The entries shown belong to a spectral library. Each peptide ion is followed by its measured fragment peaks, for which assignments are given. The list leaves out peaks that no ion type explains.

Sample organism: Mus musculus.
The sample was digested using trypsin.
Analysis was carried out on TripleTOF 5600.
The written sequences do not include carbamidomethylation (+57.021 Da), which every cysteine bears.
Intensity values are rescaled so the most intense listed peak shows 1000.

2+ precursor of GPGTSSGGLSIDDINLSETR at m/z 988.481
[
276.165;171 [y2]
285.158;94 [a4]
313.154;124 [b4]
487.217;131 [b6]
526.231;94 [b7-H2O]
719.372;379 [y6]
783.361;95 [b10-H2O]
832.453;491 [y7]
914.459;140 [b11]
947.488;488 [y8]
979.490;170 [precursor-H2O^2]
979.972;148 [precursor-NH3^2]
1062.519;489 [y9]
1144.495;189 [b13]
1175.583;488 [y10]
1257.573;71 [b14]
1262.621;1000 [y11]
1375.696;372 [y12]
1432.739;279 [y13]
1484.711;274 [b16]
1489.738;698 [y14]
1558.779;71 [y15-H2O]
1576.776;632 [y15]
]
Match probability: 0.99

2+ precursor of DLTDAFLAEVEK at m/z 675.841
[
201.121;582 [a2]
217.081;127 [internal TD]
229.114;282 [b2]
258.143;62 [y2-H2O]
276.158;73 [y2]
312.157;62 [b3-H2O]
330.167;106 [b3]
332.199;33 [internal AFL]
375.218;156 [y3]
401.200;63 [internal LTDA]
427.180;84 [b4-H2O]
445.197;94 [b4]
461.238;47 [internal FLAE]
486.254;73 [y4-H2O]
488.237;63 [a5]
498.219;73 [b5-H2O]
504.265;251 [y4]
516.229;200 [b5]
552.781;33 [y10-H2O^2]
575.298;545 [y5]
635.301;36 [a6]
663.297;134 [b6]
666.843;221 [precursor-H2O^2]
688.377;517 [y6]
758.368;47 [b7-H2O]
776.388;84 [b7]
835.446;1000 [y7]
847.422;102 [b8]
906.487;540 [y8]
958.452;34 [b9-H2O]
976.477;37 [b9]
1021.517;743 [y9]
1104.556;89 [y10-H2O]
1122.569;105 [y10]
1123.579;138 [y10 iso1]
]
Match probability: 0.99

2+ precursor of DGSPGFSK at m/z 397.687
[
120.078;16 [imm(F)]
129.100;25 [y1-H2O]
145.058;37 [a2]
147.112;28 [y1]
173.054;94 [b2]
216.136;14 [y2-H2O]
232.093;76 [a3]
234.145;93 [y2]
242.077;50 [b3-H2O]
260.084;184 [b3]
268.147;186 [y5^2]
302.151;55 [internal PGF]
302.658;192 [y6-H2O^2]
311.666;51 [y6^2]
381.216;84 [y3]
420.222;11 [y4-H2O]
438.230;190 [y4]
517.274;47 [y5-H2O]
535.287;1000 [y5]
622.317;121 [y6]
630.250;12 [b7-H2O]
661.328;11 [y7-H2O]
679.344;45 [y7]
]
Match probability: 0.99